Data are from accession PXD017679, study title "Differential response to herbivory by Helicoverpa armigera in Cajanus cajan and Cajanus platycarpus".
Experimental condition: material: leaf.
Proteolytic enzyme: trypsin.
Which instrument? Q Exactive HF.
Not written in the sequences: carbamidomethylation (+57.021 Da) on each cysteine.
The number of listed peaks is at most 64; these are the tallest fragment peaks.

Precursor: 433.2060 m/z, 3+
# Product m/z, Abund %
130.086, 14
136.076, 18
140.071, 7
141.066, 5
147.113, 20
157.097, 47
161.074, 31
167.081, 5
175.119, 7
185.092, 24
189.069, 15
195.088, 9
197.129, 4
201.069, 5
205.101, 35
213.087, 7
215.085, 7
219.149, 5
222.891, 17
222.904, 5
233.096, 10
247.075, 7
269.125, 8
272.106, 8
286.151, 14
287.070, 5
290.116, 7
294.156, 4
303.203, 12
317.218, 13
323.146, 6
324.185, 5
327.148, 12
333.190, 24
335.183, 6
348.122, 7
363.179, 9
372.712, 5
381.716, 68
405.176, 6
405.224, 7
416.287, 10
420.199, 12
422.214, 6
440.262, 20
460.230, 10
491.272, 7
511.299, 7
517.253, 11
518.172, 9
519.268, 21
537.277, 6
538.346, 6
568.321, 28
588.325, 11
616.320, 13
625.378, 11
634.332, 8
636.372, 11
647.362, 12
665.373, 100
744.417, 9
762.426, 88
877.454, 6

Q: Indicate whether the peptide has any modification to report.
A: No.

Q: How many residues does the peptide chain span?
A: Its length is 13 residues.

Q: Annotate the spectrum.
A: 130.086 y1-NH3, 147.113 y1, 157.097 GV internal, 161.074 a2, 185.092 DP-CO internal, 189.069 b2, 195.088 HG internal, 205.101 MT-CO internal, 213.087 DP internal, 215.085 MT-H2O internal, 233.096 MT internal, 247.075 MD internal, 272.106 b3-H2O, 290.116 b3, 294.156 HGV internal, 303.203 y3, 323.146 GAHG internal, 333.190 y7(2+), 348.122 TMD internal, 363.179 PGAH internal, 381.716 y8(2+), 420.199 PGAHG internal, 440.262 y4, 460.230 PPGAH internal, 511.299 y5, 517.253 PPGAHG internal, 518.172 b5-H2O, 519.268 PGAHGV internal, 568.321 y6, 665.373 y7, 762.426 y8, 877.454 y9

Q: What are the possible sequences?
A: GMTMDPPGAHGVK (0.99)